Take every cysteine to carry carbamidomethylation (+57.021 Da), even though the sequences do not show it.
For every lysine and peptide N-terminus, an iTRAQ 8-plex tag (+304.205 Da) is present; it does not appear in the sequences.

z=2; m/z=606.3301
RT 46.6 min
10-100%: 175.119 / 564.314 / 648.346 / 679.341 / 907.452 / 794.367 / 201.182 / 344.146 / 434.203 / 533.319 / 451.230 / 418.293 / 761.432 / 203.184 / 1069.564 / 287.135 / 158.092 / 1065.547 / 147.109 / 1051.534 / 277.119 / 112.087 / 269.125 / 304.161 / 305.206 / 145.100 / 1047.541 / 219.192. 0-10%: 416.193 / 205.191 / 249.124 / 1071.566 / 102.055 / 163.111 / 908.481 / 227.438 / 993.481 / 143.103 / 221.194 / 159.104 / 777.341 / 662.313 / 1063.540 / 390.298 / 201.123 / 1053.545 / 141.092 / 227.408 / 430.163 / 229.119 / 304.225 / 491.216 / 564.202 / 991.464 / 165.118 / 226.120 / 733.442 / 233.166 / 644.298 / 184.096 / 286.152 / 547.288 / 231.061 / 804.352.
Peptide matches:
1. IDDIFER (prob. 65%)
2. IDDLFER (prob. 35%)
Observed mass: 1210.646 Da
Ion assignments (best match): y1 at 175.12 | y4 at 564.31 | b3 at 648.35 | y5 at 679.34 | y6 at 794.37 | int. DDI at 344.15 | y3-NH3 at 434.20 | b2 at 533.32 | y3 at 451.23 | b1 at 418.29 | b4 at 761.43 | y2-NH3 at 287.14 | y1-NH3 at 158.09 | int. FE at 277.12 | imm. R-NH3 at 112.09 | y2 at 304.16 | int. FE-CO at 249.12 | imm. E at 102.06 | y6-NH3 at 777.34 | y5-NH3 at 662.31 | a1 at 390.30 | int. DI-CO at 201.12 | int. DI at 229.12 | int. DDIF at 491.22 | a4 at 733.44 | y2-H2O at 286.15 | y4-NH3 at 547.29 | int. DD at 231.06

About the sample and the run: The sample derives from Capra hircus. Experimental condition: strain: Anhui white goat; material: ovary; itraq mix: prepubertal and pubertal ovaries. The digesting enzyme was trypsin. Instrument = Q Exactive HF.